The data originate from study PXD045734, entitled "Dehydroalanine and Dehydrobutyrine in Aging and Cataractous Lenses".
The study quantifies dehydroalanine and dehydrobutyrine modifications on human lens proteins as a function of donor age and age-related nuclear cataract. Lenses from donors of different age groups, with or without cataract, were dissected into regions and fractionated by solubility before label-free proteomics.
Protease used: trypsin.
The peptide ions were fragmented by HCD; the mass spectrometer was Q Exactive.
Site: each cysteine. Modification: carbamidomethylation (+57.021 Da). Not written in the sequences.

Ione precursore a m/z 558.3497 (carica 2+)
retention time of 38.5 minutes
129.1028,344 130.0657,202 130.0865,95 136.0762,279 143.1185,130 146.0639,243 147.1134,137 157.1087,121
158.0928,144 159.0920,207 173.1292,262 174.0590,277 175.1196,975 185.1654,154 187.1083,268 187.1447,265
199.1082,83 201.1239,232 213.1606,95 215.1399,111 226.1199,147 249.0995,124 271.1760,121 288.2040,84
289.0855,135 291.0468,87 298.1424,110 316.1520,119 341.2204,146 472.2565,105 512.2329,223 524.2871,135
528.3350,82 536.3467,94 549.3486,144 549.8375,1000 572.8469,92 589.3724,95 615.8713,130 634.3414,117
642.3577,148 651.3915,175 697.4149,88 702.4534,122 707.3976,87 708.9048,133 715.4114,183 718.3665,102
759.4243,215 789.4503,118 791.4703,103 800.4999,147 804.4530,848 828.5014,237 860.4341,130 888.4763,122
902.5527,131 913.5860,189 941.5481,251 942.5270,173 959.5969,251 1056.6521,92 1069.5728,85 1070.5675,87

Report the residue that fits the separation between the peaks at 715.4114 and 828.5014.
Subtraction gives 113.0900, which matches the residue mass of leucine or isoleucine (L/I) (113.0841).

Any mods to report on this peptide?
Negative.

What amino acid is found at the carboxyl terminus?
Arginine [R].

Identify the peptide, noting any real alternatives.
RGSLITSLLR
Confidence in the match: secure, 99%

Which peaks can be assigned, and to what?
175.1196 y1 +R | 288.2040 y2 +L | 589.3724 y5 +TSL | 702.4534 y6 +I | 902.5527 y8 +SL | 959.5969 y9 +G | 715.4114 b7 | 828.5014 b8 +L | 157.1087 y1-H2O | 158.0928 y1-NH3 | 271.1760 y2-NH3 | 800.4999 a8 | 549.3486 prec-H2O²⁺ | 549.8375 prec-NH3²⁺

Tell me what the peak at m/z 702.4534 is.
The ion y6 gives the peak at m/z 702.4534; it corresponds to the last 6 residues (ITSLLR), charge 1+.

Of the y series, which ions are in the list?
y1, y2, y5, y6, y8 and y9.

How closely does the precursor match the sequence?
+2.3 ppm, based on a calculated m/z of 558.3484.

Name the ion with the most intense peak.
The ion prec-NH3²⁺ accounts for m/z 549.8375: the whole peptide after loss of ammonia.